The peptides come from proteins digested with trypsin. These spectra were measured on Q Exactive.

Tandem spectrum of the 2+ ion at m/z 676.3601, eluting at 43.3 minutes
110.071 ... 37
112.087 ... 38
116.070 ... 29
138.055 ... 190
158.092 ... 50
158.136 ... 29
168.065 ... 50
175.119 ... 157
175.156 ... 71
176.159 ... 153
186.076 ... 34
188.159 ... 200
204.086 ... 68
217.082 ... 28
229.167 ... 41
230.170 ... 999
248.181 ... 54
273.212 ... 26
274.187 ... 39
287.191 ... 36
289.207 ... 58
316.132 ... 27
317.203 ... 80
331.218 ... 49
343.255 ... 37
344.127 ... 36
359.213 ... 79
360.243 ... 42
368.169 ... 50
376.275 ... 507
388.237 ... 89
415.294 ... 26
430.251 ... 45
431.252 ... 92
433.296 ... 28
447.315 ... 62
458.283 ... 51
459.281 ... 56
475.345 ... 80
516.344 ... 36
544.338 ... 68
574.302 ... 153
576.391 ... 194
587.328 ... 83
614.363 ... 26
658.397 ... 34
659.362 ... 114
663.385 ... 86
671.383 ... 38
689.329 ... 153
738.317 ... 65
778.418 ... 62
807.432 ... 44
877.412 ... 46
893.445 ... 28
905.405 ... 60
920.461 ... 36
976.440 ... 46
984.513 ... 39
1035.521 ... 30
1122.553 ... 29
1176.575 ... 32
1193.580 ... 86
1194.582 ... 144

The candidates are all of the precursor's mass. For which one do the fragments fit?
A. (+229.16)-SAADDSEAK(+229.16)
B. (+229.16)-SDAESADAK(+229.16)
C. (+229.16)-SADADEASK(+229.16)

A. Tally of matched b and y ions: 13 for A, 6 for B and 9 for C.

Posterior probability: 0.99
Annotated peaks: cleaved tag = 230.170, a1 = 289.207, b1 = 317.203, a2 = 360.243, y1 = 376.275, b2 = 388.237, y2 = 447.315, b3 = 459.281, b4 = 574.302, y4 = 663.385, b5 = 689.329, y5 = 778.418, a7 = 877.412, y6 = 893.445, b7 = 905.405, b8 = 976.440, y8 = 1035.521